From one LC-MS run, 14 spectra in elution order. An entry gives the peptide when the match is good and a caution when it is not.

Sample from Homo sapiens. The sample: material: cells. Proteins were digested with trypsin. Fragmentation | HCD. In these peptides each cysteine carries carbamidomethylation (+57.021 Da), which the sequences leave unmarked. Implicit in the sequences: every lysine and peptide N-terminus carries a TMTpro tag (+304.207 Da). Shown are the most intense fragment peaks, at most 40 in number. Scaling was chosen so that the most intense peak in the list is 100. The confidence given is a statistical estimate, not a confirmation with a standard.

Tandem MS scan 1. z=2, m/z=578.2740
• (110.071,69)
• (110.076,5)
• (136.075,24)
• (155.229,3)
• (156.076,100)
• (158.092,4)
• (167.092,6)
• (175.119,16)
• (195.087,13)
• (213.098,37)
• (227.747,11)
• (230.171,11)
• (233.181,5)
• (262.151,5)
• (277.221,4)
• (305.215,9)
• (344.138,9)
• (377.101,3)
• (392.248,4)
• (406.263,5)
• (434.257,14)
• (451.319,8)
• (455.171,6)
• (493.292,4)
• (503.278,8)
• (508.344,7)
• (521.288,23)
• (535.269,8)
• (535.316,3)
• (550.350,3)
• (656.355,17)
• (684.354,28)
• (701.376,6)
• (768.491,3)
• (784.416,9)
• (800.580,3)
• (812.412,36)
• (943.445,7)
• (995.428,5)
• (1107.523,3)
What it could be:
1) ESYQMGH, 99%
Molecular formula: C43[13C]7H75N11[15N]2O16S; Backbone bonds with an ion: 6 of 6; Cleavage: one end was not made by the enzyme
Fragment matches:
156.076: y1 +H
213.098: y2 +G
344.138: y3 +M
434.257: b1 +E
521.288: b2 +S
684.354: b3 +Y
812.412: b4 +Q
943.445: b5 +M
195.087: y2-H2O
455.171: y4-NH3
503.278: b2-H2O
406.263: a1
493.292: a2
656.355: a3
784.416: a4
110.071: Imm-H
136.075: Imm-Y
305.215: intact tag

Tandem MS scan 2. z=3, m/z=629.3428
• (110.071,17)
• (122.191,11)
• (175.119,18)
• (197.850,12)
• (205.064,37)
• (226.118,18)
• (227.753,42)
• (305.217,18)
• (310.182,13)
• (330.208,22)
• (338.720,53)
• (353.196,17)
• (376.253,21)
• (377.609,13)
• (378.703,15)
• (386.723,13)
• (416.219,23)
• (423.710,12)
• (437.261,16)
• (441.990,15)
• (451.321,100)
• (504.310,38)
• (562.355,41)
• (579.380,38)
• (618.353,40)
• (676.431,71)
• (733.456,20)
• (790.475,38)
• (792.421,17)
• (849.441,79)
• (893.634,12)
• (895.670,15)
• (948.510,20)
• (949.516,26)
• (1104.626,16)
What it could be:
1) AQNSSGVM(+15.99)GGPQK isolated at M+1, 99%
Molecular formula: C66[13C]14H135N19[15N]4O26S; Backbone bonds with an ion: 11 of 12
Fragment matches:
451.321: y1 +K
579.380: y2 +Q
676.431: y3 +P
338.720: y3++
733.456: y4 +G
790.475: y5 +G
376.253: b1 +A
504.310: b2 +Q
618.353: b3 +N
792.421: b5 +SS
849.441: b6 +G
948.510: b7 +V
562.355: y2-NH3
330.208: y3-NH3++
205.064: internal M(+15.99)G
226.118: internal PQ
305.217: intact tag
949.516: b7 M+1

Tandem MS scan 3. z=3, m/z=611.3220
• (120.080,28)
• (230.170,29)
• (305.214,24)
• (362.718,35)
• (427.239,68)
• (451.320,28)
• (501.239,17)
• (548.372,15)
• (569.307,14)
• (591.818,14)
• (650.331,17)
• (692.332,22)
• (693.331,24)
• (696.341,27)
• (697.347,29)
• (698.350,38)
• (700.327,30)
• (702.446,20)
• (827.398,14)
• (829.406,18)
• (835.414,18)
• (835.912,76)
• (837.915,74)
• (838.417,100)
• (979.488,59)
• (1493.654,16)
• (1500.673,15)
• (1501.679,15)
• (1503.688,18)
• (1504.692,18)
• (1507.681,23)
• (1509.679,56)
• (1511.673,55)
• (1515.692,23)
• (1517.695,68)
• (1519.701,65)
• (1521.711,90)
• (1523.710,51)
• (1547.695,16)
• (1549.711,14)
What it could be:
1) SEETLDEGPPK and a sodium ion in place of a proton (+21.982 Da), position not fixed by the fragments, 90%
Fragment matches:
451.320: y1 +K
548.372: y2 +P
702.446: y4 +GP
427.239: y5++ +E(+21.98)
591.818: y8++ +TLD
650.331: b3 +SEE
979.488: b6 +TLD
305.214: intact tag

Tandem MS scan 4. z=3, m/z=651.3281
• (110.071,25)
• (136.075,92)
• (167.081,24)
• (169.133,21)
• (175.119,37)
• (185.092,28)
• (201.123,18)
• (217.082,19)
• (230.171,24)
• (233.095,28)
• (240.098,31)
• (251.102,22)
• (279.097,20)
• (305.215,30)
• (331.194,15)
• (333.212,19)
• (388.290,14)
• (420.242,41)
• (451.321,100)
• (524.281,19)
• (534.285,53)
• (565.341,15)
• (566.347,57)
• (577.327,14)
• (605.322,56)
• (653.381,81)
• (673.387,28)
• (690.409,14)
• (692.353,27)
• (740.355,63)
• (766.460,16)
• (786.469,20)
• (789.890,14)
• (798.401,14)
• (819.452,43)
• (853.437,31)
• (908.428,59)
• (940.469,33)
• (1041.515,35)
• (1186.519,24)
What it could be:
1) N(+0.98)NASTDYDLSDK, 95%
Molecular formula: C70[13C]14H132N16[15N]4O32; Backbone bonds with an ion: 9 of 11
Fragment matches:
451.321: y1 +K
566.347: y2 +D
653.381: y3 +S
766.460: y4 +L
420.242: b1 +N(+0.98)
534.285: b2 +N
605.322: b3 +A
692.353: b4 +S
908.428: b6 +TD
1186.519: b8 +YD
577.327: a3
201.123: internal LS
217.082: internal TD
251.102: internal DY-CO
279.097: internal DY
136.075: Imm-Y
305.215: intact tag

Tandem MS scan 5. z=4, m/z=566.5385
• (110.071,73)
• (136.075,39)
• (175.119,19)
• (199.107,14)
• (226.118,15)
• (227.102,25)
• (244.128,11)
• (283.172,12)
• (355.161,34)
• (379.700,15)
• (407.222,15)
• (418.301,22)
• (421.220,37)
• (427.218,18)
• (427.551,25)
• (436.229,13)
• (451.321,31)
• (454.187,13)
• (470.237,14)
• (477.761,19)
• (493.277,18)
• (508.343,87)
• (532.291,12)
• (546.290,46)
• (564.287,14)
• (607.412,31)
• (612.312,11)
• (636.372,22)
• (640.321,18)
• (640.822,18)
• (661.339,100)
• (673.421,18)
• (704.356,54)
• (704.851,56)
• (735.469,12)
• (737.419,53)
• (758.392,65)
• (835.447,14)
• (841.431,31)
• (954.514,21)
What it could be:
1) GMPNHIHMGAGPPPQFNR isolated at M+1, 99%
Molecular formula: C93[13C]7H153N29[15N]2O25S2; Backbone bonds with an ion: 11 of 17
Fragment matches:
175.119: y1 +R
436.229: y3 +FN
564.287: y4 +Q
661.339: y5 +P
758.392: y6 +P
379.700: y6++
493.277: b2 +GM
841.431: b5 +PNH
421.220: b5++
954.514: b6 +I
477.761: b6++
546.290: b7++ +H
640.321: b9++ +MG
427.218: b9+++
704.356: b11++ +AG
226.118: internal PQ
470.237: internal PPQF
110.071: Imm-H
427.551: b9+++ M+1
640.822: b9++ M+1
704.851: b11++ M+1

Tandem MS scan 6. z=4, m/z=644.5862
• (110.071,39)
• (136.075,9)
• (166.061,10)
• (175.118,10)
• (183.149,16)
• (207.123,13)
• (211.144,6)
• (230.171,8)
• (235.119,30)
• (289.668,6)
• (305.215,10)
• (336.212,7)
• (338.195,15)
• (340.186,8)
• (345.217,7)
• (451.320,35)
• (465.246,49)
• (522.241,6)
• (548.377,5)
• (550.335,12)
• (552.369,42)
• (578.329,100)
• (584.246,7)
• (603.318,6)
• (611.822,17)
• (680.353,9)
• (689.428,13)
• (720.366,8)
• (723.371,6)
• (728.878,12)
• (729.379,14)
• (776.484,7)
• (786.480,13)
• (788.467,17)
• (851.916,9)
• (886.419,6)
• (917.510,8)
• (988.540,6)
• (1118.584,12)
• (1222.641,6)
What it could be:
1) CLPIESNPHSFDSPHTK isolated at M+1, 99%
Molecular formula: C101[13C]14H178N26[15N]4O34S; Backbone bonds with an ion: 13 of 16
Fragment matches:
451.320: y1 +K
552.369: y2 +T
689.428: y3 +H
345.217: y3++
786.480: y4 +P
988.540: y6 +DS
1222.641: y8 +SF
611.822: y8++
680.353: y9++ +H
728.878: y10++ +P
465.246: b1 +C
578.329: b2 +L
788.467: b4 +PI
917.510: b5 +E
1118.584: b7 +SN
720.366: b10++ +PHS
336.212: y3-H2O++
886.419: b13-NH3++
550.335: a2
183.149: internal LP-CO
207.123: internal PH-CO
211.144: internal LP
235.119: internal PH
340.186: internal PIE
584.246: internal PHSFD
110.071: Imm-H
305.215: intact tag
729.379: y10++ M+1

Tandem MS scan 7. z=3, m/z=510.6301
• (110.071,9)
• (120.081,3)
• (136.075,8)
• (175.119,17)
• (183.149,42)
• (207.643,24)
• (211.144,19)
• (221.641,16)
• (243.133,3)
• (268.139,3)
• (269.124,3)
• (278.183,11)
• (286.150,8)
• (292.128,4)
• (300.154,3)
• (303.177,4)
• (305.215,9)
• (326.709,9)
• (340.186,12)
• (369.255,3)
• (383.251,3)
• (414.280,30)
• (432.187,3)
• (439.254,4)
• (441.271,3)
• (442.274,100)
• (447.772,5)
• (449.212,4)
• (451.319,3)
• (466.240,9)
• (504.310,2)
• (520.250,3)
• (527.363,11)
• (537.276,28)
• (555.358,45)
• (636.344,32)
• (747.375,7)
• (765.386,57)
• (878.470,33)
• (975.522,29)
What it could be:
1) HLPLEVAYQR, 99%
Molecular formula: C64[13C]7H113N17[15N]2O18; Backbone bonds with an ion: 9 of 9; Cleavage: one end was not made by the enzyme
Fragment matches:
175.119: y1 +R
303.177: y2 +Q
466.240: y3 +Y
537.276: y4 +A
636.344: y5 +V
765.386: y6 +E
878.470: y7 +L
975.522: y8 +P
442.274: b1 +H
221.641: b1++
555.358: b2 +L
278.183: b2++
326.709: b3++ +P
383.251: b4++ +L
447.772: b5++ +E
286.150: y2-NH3
449.212: y3-NH3
520.250: y4-NH3
747.375: y6-H2O
414.280: a1
527.363: a2
183.149: internal LP-CO
211.144: internal LP
243.133: internal LE
292.128: internal YQ
300.154: internal EVA
340.186: internal PLE
439.254: internal PLEV
110.071: Imm-H
136.075: Imm-Y
305.215: intact tag

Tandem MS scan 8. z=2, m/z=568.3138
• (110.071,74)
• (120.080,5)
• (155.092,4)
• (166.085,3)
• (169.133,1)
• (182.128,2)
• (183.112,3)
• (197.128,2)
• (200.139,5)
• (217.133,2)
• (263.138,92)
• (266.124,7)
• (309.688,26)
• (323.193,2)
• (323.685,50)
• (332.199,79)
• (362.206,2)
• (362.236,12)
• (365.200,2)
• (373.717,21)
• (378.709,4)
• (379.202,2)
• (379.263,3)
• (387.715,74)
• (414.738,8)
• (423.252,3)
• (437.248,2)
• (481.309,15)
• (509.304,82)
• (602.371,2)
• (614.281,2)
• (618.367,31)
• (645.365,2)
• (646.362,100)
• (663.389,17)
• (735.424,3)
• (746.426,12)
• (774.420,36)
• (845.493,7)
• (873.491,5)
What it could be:
1) GFHQVPF, 98%
Molecular formula: C49[13C]7H79N11[15N]2O12; Backbone bonds with an ion: 6 of 6; Cleavage: one end was not made by the enzyme
Fragment matches:
166.085: y1 +F
263.138: y2 +P
362.206: y3 +V
362.236: b1 +G
509.304: b2 +F
646.362: b3 +H
774.420: b4 +Q
387.715: b4++
873.491: b5 +V
437.248: b5++
378.709: b4-H2O++
379.202: b4-NH3++
481.309: a2
618.367: a3
746.426: a4
845.493: a5
169.133: internal VP-CO
197.128: internal VP
266.124: internal HQ
110.071: Imm-H
120.080: Imm-F

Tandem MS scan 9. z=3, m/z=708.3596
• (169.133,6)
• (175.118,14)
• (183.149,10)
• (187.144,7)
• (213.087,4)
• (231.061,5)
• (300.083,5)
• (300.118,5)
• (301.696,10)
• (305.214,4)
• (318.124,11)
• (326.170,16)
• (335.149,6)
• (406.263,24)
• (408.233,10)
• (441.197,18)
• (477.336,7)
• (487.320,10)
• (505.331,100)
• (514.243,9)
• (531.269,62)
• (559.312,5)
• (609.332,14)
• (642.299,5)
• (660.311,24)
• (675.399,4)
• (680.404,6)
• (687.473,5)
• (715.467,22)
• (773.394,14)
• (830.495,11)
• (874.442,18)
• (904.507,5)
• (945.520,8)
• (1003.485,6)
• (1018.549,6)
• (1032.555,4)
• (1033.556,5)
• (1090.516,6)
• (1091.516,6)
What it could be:
1) TVPIDDSSETLEPVCR isolated at M+1, 99%
Molecular formula: C83[13C]7H149N21[15N]2O33S; Backbone bonds with an ion: 13 of 15
Fragment matches:
175.118: y1 +R
335.149: y2 +C
531.269: y4 +PV
660.311: y5 +E
773.394: y6 +L
874.442: y7 +T
1003.485: y8 +E
1090.516: y9 +S
406.263: b1 +T
505.331: b2 +V
715.467: b4 +PI
830.495: b5 +D
945.520: b6 +D
1032.555: b7 +S
318.124: y2-NH3
514.243: y4-NH3
642.299: y5-H2O
487.320: b2-H2O
477.336: a2
687.473: a4
231.061: internal DD
326.170: internal PID
441.197: internal PIDD
305.214: intact tag
1033.556: b7 M+1
1091.516: y9 M+1

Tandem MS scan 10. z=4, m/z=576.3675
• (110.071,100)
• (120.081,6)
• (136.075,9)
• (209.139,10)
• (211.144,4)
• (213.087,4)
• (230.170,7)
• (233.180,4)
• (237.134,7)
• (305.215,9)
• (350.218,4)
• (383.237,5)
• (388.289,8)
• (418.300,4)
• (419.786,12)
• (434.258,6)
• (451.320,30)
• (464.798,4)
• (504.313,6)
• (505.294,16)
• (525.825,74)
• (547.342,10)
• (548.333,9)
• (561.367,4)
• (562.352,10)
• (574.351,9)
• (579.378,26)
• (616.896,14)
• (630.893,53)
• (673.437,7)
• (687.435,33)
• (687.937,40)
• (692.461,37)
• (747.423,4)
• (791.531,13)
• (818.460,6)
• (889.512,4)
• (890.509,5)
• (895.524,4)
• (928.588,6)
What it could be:
1) TKPDPLIHVIQK isolated at M+1, 99%
Molecular formula: C88[13C]21H184N20[15N]6O26; Backbone bonds with an ion: 9 of 11
Fragment matches:
451.320: y1 +K
579.378: y2 +Q
692.461: y3 +I
791.531: y4 +V
928.588: y5 +H
464.798: y5++
419.786: b2++ +TK
525.825: b4++ +PD
574.351: b5++ +P
630.893: b6++ +L
687.435: b7++ +I
504.313: b8+++ +H
561.367: y2-H2O
562.352: y2-NH3
209.139: internal HV-CO
211.144: internal PL
213.087: internal PD
237.134: internal HV
350.218: internal IHV
673.437: internal PLIHVI
110.071: Imm-H
305.215: intact tag
687.937: b7++ M+1

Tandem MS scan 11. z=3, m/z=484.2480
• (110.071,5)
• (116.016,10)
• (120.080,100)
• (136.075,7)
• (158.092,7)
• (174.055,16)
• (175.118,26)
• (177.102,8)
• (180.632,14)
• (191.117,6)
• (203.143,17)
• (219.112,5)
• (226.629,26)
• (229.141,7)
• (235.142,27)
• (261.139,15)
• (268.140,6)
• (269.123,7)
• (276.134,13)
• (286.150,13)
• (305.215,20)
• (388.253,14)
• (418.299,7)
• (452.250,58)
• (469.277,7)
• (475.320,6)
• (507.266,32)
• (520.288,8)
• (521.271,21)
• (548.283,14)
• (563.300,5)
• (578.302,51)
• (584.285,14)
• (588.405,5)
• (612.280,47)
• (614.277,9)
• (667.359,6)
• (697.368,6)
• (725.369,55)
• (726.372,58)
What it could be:
1) M(+15.99)CLFAGFQR isolated at M+1, 99%
Molecular formula: C58[13C]7H101N15[15N]2O16S2; Backbone bonds with an ion: 6 of 8
Fragment matches:
175.118: y1 +R
507.266: y4 +GFQ
578.302: y5 +A
452.250: b1 +M(+15.99)
612.280: b2 +C
725.369: b3 +L
158.092: y1-NH3
286.150: y2-NH3
548.283: b2-CH4SO
584.285: a2
697.368: a3
191.117: internal FA-CO
219.112: internal FA
276.134: internal FQ
120.080: Imm-F
305.215: intact tag
726.372: b3 M+1

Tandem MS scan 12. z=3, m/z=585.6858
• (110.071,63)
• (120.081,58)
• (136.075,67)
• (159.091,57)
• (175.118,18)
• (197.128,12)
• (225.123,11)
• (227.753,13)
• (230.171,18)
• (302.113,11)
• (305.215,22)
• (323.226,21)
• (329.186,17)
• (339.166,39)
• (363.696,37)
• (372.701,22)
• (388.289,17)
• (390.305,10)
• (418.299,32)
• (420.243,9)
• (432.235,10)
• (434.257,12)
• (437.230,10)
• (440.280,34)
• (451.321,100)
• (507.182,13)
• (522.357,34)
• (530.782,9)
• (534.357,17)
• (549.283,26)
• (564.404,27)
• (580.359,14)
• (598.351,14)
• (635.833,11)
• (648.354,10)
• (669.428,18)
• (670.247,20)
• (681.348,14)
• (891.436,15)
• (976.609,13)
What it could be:
1) HGSASFVSLLK isolated at M+1, 45%
2) LDDTERRIK isolated at M+1, 10%
More than one sequence is compatible with the scan.
Fragment matches (top candidate):
451.321: y1 +K
564.404: y2 +L
329.186: b4++
372.701: b5++ +S
363.696: b5-H2O++
437.230: b6-H2O++
110.071: Imm-H
120.081: Imm-F
305.215: intact tag

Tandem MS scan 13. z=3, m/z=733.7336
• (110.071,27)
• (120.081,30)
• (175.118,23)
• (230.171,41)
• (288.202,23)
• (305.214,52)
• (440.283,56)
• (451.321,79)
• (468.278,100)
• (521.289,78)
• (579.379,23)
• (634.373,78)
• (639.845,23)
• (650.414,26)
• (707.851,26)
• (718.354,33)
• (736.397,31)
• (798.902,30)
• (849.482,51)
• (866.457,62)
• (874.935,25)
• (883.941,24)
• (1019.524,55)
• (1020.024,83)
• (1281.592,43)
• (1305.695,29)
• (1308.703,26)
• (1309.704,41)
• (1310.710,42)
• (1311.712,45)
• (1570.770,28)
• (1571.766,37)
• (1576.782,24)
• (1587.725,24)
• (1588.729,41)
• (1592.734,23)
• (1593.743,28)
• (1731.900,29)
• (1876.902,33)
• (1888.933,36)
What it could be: unidentified

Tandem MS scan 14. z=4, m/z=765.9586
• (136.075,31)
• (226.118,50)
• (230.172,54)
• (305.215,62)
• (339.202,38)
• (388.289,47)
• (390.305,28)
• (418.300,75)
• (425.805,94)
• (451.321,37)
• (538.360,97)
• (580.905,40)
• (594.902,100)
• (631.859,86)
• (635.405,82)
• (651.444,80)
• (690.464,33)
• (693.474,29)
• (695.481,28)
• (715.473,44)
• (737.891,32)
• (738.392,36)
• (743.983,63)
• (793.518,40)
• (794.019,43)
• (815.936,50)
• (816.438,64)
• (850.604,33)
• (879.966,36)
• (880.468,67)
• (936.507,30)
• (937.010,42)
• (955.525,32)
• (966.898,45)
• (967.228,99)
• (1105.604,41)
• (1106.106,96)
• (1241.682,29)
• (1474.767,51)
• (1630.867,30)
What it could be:
1) LKPQLLQGVYAMGFNRPSK isolated at M+1, 99%
Molecular formula: C122[13C]21H234N30[15N]6O34S; Backbone bonds with an ion: 10 of 18
Fragment matches:
451.321: y1 +K
538.360: y2 +S
635.405: y3 +P
1474.767: y10
737.891: y10++
1630.867: y12 +GV
815.936: y12++
879.966: y13++ +Q
936.507: y14++ +L
1105.604: y17++ +PQL
418.300: b1 +L
850.604: b2 +K
425.805: b2++
594.902: b5++ +PQL
651.444: b6++ +L
715.473: b7++ +Q
743.983: b8++ +G
793.518: b9++ +V
390.305: a1
226.118: internal PQ
339.202: internal PQL
136.075: Imm-Y
305.215: intact tag
738.392: y10++ M+1
794.019: b9++ M+1
816.438: y12++ M+1
880.468: y13++ M+1
937.010: y14++ M+1
1106.106: y17++ M+1